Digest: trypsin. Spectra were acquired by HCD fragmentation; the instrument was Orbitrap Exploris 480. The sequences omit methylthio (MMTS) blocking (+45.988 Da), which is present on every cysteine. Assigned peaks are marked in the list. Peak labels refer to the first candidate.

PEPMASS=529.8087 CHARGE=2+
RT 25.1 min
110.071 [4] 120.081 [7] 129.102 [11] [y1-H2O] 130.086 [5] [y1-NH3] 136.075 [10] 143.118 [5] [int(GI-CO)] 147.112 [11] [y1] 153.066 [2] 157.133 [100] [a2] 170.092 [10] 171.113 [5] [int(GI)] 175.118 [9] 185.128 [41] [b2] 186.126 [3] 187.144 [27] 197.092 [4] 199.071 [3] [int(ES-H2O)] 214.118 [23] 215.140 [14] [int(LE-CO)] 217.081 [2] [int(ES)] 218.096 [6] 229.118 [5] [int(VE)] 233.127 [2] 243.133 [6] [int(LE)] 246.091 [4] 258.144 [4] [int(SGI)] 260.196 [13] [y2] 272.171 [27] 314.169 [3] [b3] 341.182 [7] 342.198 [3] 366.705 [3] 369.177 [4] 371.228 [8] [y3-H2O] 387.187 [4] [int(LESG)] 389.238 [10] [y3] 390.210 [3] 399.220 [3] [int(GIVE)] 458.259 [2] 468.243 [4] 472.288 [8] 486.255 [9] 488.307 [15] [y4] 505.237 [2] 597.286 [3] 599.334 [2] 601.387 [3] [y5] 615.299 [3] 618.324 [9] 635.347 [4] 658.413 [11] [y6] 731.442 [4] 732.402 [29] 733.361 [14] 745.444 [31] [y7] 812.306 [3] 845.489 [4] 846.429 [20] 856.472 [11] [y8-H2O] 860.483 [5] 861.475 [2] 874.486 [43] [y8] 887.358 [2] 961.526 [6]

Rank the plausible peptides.
ALESGIVELK, almost certain

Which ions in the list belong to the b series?
b2 and b3.